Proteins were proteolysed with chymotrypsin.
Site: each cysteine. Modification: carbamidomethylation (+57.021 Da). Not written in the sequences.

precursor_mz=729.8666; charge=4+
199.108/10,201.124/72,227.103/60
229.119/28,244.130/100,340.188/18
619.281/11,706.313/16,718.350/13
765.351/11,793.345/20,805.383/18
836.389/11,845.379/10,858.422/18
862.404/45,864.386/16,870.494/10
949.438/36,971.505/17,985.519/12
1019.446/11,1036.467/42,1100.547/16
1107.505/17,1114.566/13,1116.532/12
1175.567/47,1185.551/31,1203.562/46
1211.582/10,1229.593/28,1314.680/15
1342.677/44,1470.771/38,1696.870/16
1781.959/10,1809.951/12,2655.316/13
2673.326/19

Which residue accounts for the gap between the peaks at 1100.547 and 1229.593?
The peaks are 129.046 apart, matching glutamate (E) with residue mass 129.043.

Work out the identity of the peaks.
a2+ = 201.124, y2-NH3+ = 227.103, b2+ = 229.119, y2+ = 244.130, int. PEI = 340.188, y7+ = 718.350, y8+ = 805.383, y9-NH3+ = 845.379, b7+ = 858.422, y9+ = 862.404, y10+ = 949.438, b8+ = 971.505, y11-NH3+ = 1019.446, y11+ = 1036.467, b9+ = 1100.547, y12+ = 1107.505, y13-NH3+ = 1203.562, b10-H2O+ = 1211.582, b10+ = 1229.593, a11+ = 1314.680, b11+ = 1342.677, b12+ = 1470.771, b14+ = 1696.870, a15+ = 1781.959, b15+ = 1809.951, b25-H2O+ = 2655.316, b25+ = 2673.326

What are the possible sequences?
DLEDKKEIEELKPEIASSGSSRGSSPQ
Match confidence: 99%

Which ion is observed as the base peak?
m/z 244.130 = y2+; the last 2 residues (PQ), charge 1+.